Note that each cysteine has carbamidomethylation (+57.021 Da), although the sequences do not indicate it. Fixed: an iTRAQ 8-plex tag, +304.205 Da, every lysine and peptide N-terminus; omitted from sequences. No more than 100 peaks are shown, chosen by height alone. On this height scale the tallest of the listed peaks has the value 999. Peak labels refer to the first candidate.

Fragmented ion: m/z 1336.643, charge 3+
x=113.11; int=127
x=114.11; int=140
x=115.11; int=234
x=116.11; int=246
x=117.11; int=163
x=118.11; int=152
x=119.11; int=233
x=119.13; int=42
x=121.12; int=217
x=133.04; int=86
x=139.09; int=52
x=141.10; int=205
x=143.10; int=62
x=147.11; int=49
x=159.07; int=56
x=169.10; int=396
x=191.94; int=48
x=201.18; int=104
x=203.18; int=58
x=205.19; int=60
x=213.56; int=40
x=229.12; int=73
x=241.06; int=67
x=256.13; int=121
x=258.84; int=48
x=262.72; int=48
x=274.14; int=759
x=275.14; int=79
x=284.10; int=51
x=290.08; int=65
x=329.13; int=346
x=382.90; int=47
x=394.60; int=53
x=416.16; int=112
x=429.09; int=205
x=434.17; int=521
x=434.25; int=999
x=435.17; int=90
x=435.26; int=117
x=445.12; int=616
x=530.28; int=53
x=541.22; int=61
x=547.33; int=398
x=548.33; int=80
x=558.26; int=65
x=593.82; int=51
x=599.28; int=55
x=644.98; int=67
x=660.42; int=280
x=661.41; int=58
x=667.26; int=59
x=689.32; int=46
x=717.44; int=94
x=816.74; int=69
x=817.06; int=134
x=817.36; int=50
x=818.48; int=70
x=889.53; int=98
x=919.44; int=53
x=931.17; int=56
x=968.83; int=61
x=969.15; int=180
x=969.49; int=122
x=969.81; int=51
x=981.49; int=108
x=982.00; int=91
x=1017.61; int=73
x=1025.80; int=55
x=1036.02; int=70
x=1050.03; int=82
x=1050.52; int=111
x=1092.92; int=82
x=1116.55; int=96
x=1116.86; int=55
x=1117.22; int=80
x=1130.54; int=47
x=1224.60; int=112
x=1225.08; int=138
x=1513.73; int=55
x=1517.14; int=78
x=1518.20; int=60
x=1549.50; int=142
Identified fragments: 113.11 reporter | 114.11 reporter | 115.11 reporter | 116.11 reporter | 117.11 reporter | 118.11 reporter | 119.11 reporter | 121.12 reporter | 133.04 C(cam) immonium | 141.10 internal-PA-CO | 159.07 y2-H2O | 169.10 internal-PA | 229.12 internal-DI | 256.13 y3-H2O | 274.14 y3 | 275.14 y3+i | 290.08 internal-EC | 329.13 internal-CPA | 416.16 y4-H2O | 434.17 y4 | 434.25 b1 | 435.17 y4+i | 435.26 b1+i | 547.33 b2 | 548.33 b2+i | 660.42 b3 | 717.44 b4 | 818.48 b5 | 889.53 b6 | 981.49 b16^2 | 982.00 b16^2+i | 1017.61 b7 | 1050.03 b17^2 | 1050.52 b17^2+i | 1130.54 y21^2 | 1224.60 b20^2
Peptide call: EILGTAQSVGCNVDGRHPHDIIDDINSGAVECPAS 0.90
Calculated monoisotopic mass: 4006.9056 Da
Intensity explained: 65%
Cleavages seen: 13 of 34
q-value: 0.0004
Precursor neutral mass: 4006.907 Da
Residues whose order the peaks leave open: S8-D14, G15-R16, P18-D20, I21-E31, P33-S35

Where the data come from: The sample analysed here came from Rattus rattus. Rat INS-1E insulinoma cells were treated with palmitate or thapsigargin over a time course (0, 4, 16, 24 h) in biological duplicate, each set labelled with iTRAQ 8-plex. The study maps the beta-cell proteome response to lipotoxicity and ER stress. The sample: material: INS-1E insulinoma cells; strain: INS-1E. The protein sample was treated with trypsin for digestion. The spectra come from LTQ Orbitrap Velos, and fragmentation was by HCD.